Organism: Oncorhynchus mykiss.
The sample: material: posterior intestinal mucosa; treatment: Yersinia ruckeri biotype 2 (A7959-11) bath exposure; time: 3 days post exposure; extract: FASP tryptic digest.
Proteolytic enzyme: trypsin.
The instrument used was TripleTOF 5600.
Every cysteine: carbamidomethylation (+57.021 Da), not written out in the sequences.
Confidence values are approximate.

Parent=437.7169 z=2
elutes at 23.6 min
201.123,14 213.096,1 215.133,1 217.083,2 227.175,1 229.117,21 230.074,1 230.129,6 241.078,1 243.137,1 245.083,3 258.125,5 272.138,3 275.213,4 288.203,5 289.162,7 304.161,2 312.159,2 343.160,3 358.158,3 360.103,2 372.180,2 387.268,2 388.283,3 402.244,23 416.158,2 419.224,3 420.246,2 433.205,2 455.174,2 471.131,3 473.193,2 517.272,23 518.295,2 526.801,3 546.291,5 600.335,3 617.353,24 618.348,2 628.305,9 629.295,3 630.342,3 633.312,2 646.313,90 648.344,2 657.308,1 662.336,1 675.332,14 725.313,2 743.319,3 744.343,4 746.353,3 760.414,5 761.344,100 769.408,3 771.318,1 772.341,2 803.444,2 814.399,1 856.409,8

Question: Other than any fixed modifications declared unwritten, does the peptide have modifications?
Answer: No modification to report.

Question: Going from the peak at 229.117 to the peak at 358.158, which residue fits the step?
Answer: Observed difference: 129.041. Matching residue: glutamate (E). Residue mass: 129.043.

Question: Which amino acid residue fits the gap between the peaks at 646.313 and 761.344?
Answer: gap=115.031; residue=aspartate (D); residue mass=115.027

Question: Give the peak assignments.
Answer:
ion	m/z
y2	288.203
y3	402.244
y4	517.272
y5	646.313
y6	761.344
b2	229.117
b3	358.158
b4	473.193
y5-18	628.305
y5-17	629.295
b4-18	455.174
a2	201.123
internal-DN	230.074
internal-DNL	343.160
internal-DED	360.103

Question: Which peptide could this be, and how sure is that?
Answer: LDEDNLR (99%)

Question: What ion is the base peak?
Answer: Ion: y6. m/z: 761.344. Corresponds to the last 6 residues (DEDNLR), charge 1+.

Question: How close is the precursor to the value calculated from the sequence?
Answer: Calc. m/z 437.7169, error 0.0 ppm.

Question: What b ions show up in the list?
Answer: b2, b3 and b4.

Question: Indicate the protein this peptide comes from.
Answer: Coiled-coil domain containing 88A (LOC110530085, A0A8C7V371), residues 849 to 855; it is shared, with other genes numbering 1.